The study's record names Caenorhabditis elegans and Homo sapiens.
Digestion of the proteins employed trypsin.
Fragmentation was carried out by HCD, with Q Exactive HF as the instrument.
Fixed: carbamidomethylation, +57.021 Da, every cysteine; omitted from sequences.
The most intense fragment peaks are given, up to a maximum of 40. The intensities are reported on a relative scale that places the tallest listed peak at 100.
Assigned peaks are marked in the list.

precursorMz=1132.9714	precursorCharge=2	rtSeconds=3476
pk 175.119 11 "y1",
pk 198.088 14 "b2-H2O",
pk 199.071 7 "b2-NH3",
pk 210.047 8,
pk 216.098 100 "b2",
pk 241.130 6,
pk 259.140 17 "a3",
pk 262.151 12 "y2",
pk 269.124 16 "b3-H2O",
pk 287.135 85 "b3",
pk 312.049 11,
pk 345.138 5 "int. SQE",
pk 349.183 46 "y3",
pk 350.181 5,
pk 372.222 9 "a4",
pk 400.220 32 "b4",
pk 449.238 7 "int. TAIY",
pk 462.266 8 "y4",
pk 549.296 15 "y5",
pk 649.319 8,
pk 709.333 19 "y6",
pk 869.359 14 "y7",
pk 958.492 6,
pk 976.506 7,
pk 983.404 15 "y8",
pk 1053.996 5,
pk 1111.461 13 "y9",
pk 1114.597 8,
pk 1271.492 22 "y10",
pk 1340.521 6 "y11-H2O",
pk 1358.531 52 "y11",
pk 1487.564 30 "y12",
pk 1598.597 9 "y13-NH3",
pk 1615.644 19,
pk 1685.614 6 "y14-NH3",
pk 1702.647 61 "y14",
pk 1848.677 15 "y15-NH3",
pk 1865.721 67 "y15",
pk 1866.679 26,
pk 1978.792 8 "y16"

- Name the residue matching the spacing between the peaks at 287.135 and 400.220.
  For a gap of 113.085, the match is leucine or isoleucine (L/I), with residue mass 113.084.

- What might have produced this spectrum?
  NTAIYSQESCQNCCSISSR 99%